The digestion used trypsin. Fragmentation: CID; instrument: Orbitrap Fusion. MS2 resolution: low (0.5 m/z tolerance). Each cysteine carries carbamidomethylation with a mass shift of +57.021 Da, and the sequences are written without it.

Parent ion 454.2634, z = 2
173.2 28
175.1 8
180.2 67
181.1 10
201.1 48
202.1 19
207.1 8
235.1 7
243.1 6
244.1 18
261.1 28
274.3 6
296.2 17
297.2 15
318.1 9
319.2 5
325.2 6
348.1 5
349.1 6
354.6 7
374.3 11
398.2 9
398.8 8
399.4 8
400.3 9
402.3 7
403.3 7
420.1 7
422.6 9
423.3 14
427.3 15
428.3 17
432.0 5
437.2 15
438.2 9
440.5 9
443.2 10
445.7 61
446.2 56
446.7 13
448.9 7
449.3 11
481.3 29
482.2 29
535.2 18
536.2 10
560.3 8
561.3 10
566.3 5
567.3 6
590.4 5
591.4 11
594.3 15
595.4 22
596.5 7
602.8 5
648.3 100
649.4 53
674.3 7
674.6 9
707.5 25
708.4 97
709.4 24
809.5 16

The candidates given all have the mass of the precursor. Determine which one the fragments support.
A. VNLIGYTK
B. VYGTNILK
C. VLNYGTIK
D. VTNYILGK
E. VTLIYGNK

E - VTLIYGNK. Matching b and y ions: 3 for A, 3 for B, 2 for C, 5 for D and 10 for E.

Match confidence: 99%
Annotation: 445.7 -> prec-H2O++ | 446.2 -> prec-NH3++ | 201.1 -> b2 | 481.3 -> y4 | 261.1 -> y2 | 173.2 -> a2 | 707.5 -> y6 | 244.1 -> y2-NH3 | 296.2 -> b3-H2O | 594.3 -> y5 | 427.3 -> b4 | 318.1 -> y3 | 243.1 -> y2-H2O | 590.4 -> b5